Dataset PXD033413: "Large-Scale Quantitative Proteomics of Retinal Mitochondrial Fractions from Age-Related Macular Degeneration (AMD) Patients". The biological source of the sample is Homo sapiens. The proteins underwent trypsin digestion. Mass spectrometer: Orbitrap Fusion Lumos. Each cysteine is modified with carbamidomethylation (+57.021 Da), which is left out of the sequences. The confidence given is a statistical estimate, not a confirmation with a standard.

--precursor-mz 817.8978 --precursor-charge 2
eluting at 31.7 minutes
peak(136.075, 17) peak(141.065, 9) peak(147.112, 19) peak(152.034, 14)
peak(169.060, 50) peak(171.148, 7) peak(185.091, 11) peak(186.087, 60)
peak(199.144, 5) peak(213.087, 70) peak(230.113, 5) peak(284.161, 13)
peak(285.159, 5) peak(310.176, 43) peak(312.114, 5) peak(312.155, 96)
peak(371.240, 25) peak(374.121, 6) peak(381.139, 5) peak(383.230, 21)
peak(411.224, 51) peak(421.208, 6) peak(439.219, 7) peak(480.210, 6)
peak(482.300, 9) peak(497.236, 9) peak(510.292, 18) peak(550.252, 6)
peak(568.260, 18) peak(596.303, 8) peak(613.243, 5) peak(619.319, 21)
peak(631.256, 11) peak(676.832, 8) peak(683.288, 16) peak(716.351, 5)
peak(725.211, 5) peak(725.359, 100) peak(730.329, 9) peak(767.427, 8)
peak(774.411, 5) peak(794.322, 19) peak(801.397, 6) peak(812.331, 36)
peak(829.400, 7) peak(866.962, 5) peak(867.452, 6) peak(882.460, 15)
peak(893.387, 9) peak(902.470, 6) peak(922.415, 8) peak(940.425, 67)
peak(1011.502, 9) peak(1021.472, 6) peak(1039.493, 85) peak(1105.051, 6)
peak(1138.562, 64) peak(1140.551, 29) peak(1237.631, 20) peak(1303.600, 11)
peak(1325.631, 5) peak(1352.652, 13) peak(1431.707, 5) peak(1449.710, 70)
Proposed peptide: GQPDVVVKEDEEYK [very high, 99%]
Mods: none
Formula: C71H111N17O27
Mass error: -1.5 ppm
Cleavages seen: 12 of 13
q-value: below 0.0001
Peak identities:
147.112 → y1
310.176 → y2
439.219 → y3
568.260 → y4
683.288 → y5
812.331 → y6
940.425 → y7
1039.493 → y8
1138.562 → y9
1237.631 → y10
619.319 → y10++
1352.652 → y11
676.832 → y11++
1449.710 → y12
725.359 → y12++
186.087 → b2
497.236 → b5
596.303 → b6
1325.631 → b12
421.208 → y3-H2O
550.252 → y4-H2O
794.322 → y6-H2O
922.415 → y7-H2O
1431.707 → y12-H2O
716.351 → y12-H2O++
169.060 → b2-NH3
381.139 → b4-NH3
480.210 → b5-NH3
171.148 → internal-VV-CO
185.091 → internal-PD-CO
199.144 → internal-VV
213.087 → internal-PD
312.155 → internal-PDV
374.121 → internal-EDE
411.224 → internal-PDVV
510.292 → internal-PDVVV
136.075 → imm Y